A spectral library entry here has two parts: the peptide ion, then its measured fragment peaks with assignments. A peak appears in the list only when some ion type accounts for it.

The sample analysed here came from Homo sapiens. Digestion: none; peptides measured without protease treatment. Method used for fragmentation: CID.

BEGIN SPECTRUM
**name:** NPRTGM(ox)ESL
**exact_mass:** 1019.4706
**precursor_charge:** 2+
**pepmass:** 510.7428
m/z | Rel. Int. | Annotation
:--- | :--- | :---
368.203 | 27 | b3+
436.189 | 24 | b8-H2O++
436.685 | 30 | b8-NH3++
444.712 | 12 | y8-H2O++
445.194 | 100 | b8++
453.721 | 21 | y8++
469.253 | 8 | b4+
478.742 | 8 | parent-CH4SO++
495.214 | 9 | y4+
526.276 | 7 | b5+
653.281 | 29 | y6+
673.309 | 19 | b6+
802.352 | 24 | b7+
889.386 | 8 | b8+
END SPECTRUM
Chance of being right: 99%

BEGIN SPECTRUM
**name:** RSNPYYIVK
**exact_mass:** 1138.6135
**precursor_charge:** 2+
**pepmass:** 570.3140
m/z | Rel. Int. | Annotation
:--- | :--- | :---
213.159 | 2 | int. IV
228.171 | 6 | y2-H2O+
246.181 | 16 | y2+
309.653 | 7 | b5++
358.183 | 7 | b3+
359.265 | 6 | y3+
391.185 | 16 | b6++
447.728 | 5 | b7++
497.261 | 4 | b8++
522.328 | 7 | y4+
590.308 | 3 | a5+
618.300 | 29 | b5+
764.335 | 3 | b6-NH3+
781.364 | 79 | b6+
782.445 | 5 | y6+
866.453 | 14 | a7+
877.422 | 6 | b7-NH3+
894.448 | 100 | b7+
965.519 | 16 | a8+
976.485 | 3 | b8-NH3+
983.517 | 7 | y8+
993.516 | 77 | b8+
END SPECTRUM
Chance of being right: 99%

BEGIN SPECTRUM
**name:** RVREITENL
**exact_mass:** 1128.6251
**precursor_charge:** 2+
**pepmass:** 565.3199
m/z | Rel. Int. | Annotation
:--- | :--- | :---
246.144 | 4 | y2+
271.164 | 11 | b4++
327.706 | 4 | b5++
369.224 | 5 | b6-H2O++
369.716 | 4 | b6-NH3++
378.231 | 10 | b6++
395.251 | 5 | b3-NH3+
412.278 | 21 | b3+
433.745 | 6 | b7-H2O++
434.238 | 14 | b7-NH3++
442.751 | 100 | b7++
459.207 | 6 | y4-NH3+
491.259 | 24 | b8-NH3++
499.772 | 60 | b8++
524.294 | 12 | b4-NH3+
541.320 | 4 | b4+
589.320 | 4 | y5+
637.378 | 24 | b5-NH3+
718.355 | 11 | y6+
738.427 | 16 | b6-NH3+
867.470 | 21 | b7-NH3+
874.462 | 5 | y7+
973.530 | 10 | y8+
981.512 | 5 | b8-NH3+
END SPECTRUM
Chance of being right: 99%